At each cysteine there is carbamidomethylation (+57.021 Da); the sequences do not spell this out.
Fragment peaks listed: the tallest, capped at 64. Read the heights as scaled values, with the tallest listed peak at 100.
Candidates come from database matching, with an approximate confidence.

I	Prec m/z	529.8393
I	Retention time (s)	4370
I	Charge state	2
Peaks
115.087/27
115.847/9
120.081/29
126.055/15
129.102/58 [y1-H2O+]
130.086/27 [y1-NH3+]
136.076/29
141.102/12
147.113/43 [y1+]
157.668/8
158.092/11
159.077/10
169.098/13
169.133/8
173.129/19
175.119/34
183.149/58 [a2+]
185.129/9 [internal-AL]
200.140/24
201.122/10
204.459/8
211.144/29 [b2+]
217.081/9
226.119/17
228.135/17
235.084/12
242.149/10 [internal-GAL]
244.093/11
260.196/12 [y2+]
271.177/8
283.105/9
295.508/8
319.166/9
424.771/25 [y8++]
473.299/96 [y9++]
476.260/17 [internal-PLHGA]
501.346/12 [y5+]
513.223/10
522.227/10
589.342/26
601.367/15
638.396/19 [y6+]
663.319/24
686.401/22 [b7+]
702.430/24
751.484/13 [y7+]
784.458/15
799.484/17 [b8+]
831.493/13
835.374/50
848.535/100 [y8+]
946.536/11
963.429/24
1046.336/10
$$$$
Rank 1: IPPLHGALLK - 99%
Elemental formula: C51H87N13O11
Theoretical neutral mass: 1057.6648 Da
Error: -0.7 ppm
Bond coverage: 8 of 9
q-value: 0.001
Precursor neutral mass: 1057.664 Da
Order not shown by the fragments: G6-A7

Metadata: Source species: Cupriavidus metallidurans CH34. Sample conditions: medium: Tris-buffered mineral salt medium with sodium gluconate. Digestion protease: trypsin. Measured on Orbitrap Exploris 480 (HCD).